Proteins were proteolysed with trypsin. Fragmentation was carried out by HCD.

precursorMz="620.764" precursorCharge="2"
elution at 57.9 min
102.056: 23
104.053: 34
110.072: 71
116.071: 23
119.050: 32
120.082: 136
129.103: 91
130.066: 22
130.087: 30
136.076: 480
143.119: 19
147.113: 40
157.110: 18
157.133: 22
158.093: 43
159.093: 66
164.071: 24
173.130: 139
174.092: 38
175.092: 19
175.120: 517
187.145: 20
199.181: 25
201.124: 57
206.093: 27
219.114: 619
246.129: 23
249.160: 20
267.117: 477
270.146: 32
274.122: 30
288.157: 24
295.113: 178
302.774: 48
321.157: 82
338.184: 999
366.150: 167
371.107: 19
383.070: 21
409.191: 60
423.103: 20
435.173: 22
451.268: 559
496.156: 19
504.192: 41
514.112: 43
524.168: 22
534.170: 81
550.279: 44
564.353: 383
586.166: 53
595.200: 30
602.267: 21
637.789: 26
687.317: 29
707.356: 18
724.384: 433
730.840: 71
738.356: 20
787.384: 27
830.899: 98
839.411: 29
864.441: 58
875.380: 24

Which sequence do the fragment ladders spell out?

The 2+ precursor ion, m/z 620.764, has neutral mass 1239.513 Da.

Beginning at water plus a proton (19.018), read the y ions from the C-terminus:
y1 175.120: +156.102 = R
y2 338.184: +163.064 = Y
y3 451.268: +113.084 = L/I
y4 564.353: +113.085 = L/I
y5 724.384: +160.031 = C(+57.02)
y6 875.380: +150.996 = C(+47.98)
From the last y ion to the whole peptide (MH+): 365.14 = residues not identified by this step

b ladder, starting at 1.007 for a proton, read from the N-terminus:
b2 295.113: +294.106 = possibly F + M(+15.99), or M + Y
b3 366.150: +71.037 = A

That gives <294.106>AC[Trioxidation]C[Carbamidomethyl]LLYR; these steps do not settle the rest. Leu and Ile weigh the same, so both are written L.

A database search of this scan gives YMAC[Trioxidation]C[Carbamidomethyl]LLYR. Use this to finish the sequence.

- YM: calculated 294.104, observed 294.106
The peptide's calculated mass is 1239.509 Da.

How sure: 90%
Fragment assignments:
104.053,imm. M
136.076,imm. Y
157.110,y1-18
158.093,y1-17
175.120,y1
246.129,int C[Carbamidomethyl]L-28
267.117,a2
274.122,int C[Carbamidomethyl]L
295.113,b2
321.157,y2-17
338.184,y2
366.150,b3
383.070,int AC[Trioxidation]C[Carbamidomethyl]
451.268,y3
496.156,int AC[Trioxidation]C[Carbamidomethyl]L
514.112,int MAC[Trioxidation]C[Carbamidomethyl]
564.353,y4
707.356,y5-17
724.384,y5
875.380,y6